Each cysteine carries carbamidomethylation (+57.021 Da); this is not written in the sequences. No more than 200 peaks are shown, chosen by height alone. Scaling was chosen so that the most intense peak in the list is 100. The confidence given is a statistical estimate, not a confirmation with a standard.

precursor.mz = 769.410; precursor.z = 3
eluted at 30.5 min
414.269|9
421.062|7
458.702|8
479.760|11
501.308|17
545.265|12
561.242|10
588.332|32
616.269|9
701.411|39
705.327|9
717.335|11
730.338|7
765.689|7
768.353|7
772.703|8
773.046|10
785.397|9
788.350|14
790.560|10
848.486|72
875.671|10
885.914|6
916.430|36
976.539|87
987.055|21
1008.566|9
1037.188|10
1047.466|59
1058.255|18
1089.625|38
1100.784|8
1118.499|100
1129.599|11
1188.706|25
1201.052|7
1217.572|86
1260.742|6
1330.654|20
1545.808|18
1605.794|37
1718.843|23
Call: VAMQDATAQMAVLQFISSGLPK, high, 99%
Modifications: none | Formula: C101H168N26O31S2 | Calculated mass: 2305.1810 Da | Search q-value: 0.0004 | Order taken from the database: V1-A6, G19-K22
Fragment matches: 1118.499 (b(11)+), 976.539 (y(9)+), 1217.572 (b(12)+), 848.486 (y(8)+), 1047.466 (b(10)+), 701.411 (y(7)+), 1089.625 (y(10)+), 1605.794 (b(15)+), 916.430 (b(9)+), 588.332 (y(6)+), 1188.706 (y(11)+), 1718.843 (b(16)+), 1330.654 (b(13)+), 501.308 (y(5)+), 788.350 (b(8)+), 717.335 (b(7)+), 616.269 (b(6)+), 414.269 (y(4)+)

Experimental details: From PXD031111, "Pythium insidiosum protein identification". Organism(s): Pythium sp. PV So7. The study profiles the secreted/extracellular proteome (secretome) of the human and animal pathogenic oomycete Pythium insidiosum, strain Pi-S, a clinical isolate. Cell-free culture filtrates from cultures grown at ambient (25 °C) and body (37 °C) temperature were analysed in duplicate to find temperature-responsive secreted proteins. Proteins were proteolysed with trypsin. The instrument used was Bruker Daltonics micrOTOF series.